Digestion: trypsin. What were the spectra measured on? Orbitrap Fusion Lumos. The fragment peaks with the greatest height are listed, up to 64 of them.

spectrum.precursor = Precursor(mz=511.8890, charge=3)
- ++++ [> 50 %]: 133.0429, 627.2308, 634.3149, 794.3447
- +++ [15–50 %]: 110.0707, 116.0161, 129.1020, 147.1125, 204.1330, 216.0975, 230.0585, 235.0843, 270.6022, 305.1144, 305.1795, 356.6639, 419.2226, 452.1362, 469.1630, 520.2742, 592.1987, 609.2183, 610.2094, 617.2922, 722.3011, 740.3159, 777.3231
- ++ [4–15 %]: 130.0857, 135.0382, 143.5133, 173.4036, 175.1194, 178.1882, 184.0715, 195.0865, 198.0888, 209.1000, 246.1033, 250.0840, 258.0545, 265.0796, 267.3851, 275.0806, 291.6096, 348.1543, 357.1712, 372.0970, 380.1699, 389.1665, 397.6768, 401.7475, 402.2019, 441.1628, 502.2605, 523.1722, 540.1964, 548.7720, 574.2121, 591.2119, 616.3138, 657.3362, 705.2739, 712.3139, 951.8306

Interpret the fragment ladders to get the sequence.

Precursor neutral mass is 1532.645 Da (m/z 511.8890, charge state 3+).

Stepping through the y ions from the C-terminus, beginning from water plus a proton (19.018):
y1 147.1125: +128.0947 = K
y2 204.1330: +57.0205 = G
y3 305.1795: +101.0465 = T
y4 419.2226: +114.0431 = N
y5 520.2742: +101.0516 = T
y6 634.3149: +114.0407 = N
y7 794.3447: +160.0298 = C(+57.02)
Intact peptide (MH+) less the final y ion: 739.31 = a stretch that the mass alone does not identify

b series, reading in from the N-terminus, initial value a proton (1.007):
b2 275.0806: +274.0733 = a gap (could be C(+57.02) + N, in either order)
b4 469.1630: +194.0824 = a gap (could be G + H, in either order)
b5 540.1964: +71.0334 = A
b6 627.2308: +87.0344 = S
b7 740.3159: +113.0851 = L/I

Sequence with mass gaps: [274.0733][194.0824]ASLC(cam)NTNTGK. L stands for leucine or isoleucine, which have the same mass.

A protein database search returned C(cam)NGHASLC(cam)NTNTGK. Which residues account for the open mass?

Gap 274.0733 -> C(cam)N (274.074)
Gap 194.0824 -> GH (194.080)
Calculated mass 1532.646 Da; observed 1532.645 Da.

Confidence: 99%
Marked peaks:
133.04 a_1
627.23 b_6
634.31 y_6
794.34 y_7
740.32 b_7
419.22 y_4
777.32 y_7-17
305.18 y_3
722.30 b_7-18
520.27 y_5
617.29 y_6-17
129.10 y_1-18
204.13 y_2
609.22 b_6-18
305.11 b_6-18(2+)
469.16 b_4
610.21 b_6-17
110.07 imm H
216.10 internal NT
270.60 b_5(2+)
452.14 b_4-17
235.08 b_4(2+)
147.11 y_1
275.08 b_2
540.20 b_5
130.09 y_1-17
380.17 internal NGHA
502.26 y_5-18
441.16 a_4
258.05 b_2-17
523.17 b_5-17
402.20 y_4-17
389.17 y_7-17(2+)
195.09 internal GH
397.68 y_7(2+)
198.09 internal NT-18
712.31 a_7